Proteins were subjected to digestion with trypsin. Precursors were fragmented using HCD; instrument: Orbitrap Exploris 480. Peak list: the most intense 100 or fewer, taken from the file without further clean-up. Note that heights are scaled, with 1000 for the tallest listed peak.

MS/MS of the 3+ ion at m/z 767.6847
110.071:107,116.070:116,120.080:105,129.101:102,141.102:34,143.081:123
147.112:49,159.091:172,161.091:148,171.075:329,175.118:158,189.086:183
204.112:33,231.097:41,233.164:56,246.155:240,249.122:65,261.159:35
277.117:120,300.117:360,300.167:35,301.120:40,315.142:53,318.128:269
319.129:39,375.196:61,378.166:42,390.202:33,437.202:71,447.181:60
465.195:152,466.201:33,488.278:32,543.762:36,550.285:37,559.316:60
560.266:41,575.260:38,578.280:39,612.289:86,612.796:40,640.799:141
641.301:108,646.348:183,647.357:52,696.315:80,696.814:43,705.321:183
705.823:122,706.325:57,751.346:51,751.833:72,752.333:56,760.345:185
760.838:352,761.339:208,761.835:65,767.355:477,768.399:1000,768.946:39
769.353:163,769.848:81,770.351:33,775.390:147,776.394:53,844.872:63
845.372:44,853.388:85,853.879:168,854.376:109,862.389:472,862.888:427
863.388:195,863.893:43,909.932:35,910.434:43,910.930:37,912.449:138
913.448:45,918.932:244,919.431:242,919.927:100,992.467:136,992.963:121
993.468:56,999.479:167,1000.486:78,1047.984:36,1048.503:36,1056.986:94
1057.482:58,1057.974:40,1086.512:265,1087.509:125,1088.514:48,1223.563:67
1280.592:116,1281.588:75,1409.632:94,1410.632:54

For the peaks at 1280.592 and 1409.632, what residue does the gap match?
They sit 129.040 apart, and that matches glutamate (E) (residue mass 129.043).

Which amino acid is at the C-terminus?
Arginine, i.e. R.

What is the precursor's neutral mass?
2300.032 Da [(m/z − 1.00728) × 3].

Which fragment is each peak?
175.118 y1; 246.155 y2; 375.196 y3; 488.278 y4; 559.316 y5; 646.348 y6; 775.390 y7; 912.449 y8; 999.479 y9; 1086.512 y10; 543.762 y10²⁺; 1223.563 y11; 612.289 y11²⁺; 1280.592 y12; 640.799 y12²⁺; 1409.632 y13; 705.321 y13²⁺; 769.353 y14²⁺; 862.389 y15²⁺; 918.932 y16²⁺; 992.467 y17²⁺; 1056.986 y18²⁺; 189.086 b2; 318.128 b3; 465.195 b4; 578.280 b5; 696.315 y13-H2O²⁺; 760.345 y14-H2O²⁺; 760.838 y14-NH3²⁺; 853.388 y15-H2O²⁺; 853.879 y15-NH3²⁺; 909.932 y16-H2O²⁺; 1047.984 y18-H2O²⁺; 171.075 b2-H2O; 300.117 b3-H2O; 447.181 b4-H2O; 560.266 b5-H2O; 161.091 a2; 437.202 a4; 550.285 a5; 231.097 internal TE; 233.164 internal FL-CO; 249.122 internal EF-CO; 261.159 internal FL; 277.117 internal EF; 300.167 internal LW; 315.142 internal WQ; 378.166 internal TEF; 390.202 internal EFL; 110.071 immonium H; 120.080 immonium F; 159.091 immonium W; 301.120 b3-H2O+i; 319.129 b3+i; 466.201 b4+i; 612.796 y11²⁺+i; 641.301 y12²⁺+i; 647.357 y6+i; 696.814 y13-H2O²⁺+i; 705.823 y13²⁺+i; 706.325 y13²⁺+2i; 761.339 y14-NH3²⁺+i; 761.835 y14-NH3²⁺+2i; 769.848 y14²⁺+i; 770.351 y14²⁺+2i; 776.394 y7+i; 854.376 y15-NH3²⁺+i; 862.888 y15²⁺+i; 863.388 y15²⁺+2i; 863.893 y15²⁺+3i; 910.434 y16-H2O²⁺+i; 910.930 y16-H2O²⁺+2i; 913.448 y8+i; 919.431 y16²⁺+i; 919.927 y16²⁺+2i; 992.963 y17²⁺+i; 993.468 y17²⁺+2i; 1000.486 y9+i; 1057.482 y18²⁺+i; 1057.974 y18²⁺+2i; 1087.509 y10+i; 1088.514 y10+2i; 1281.588 y12+i; 1410.632 y13+i

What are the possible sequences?
STEFLWQEGHSSHESAIEAR, secure

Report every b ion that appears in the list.
b2, b3, b4 and b5.

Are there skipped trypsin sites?
None.

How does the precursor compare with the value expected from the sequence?
The theoretical value, m/z 767.6892, yields a relative error of -5.9 ppm.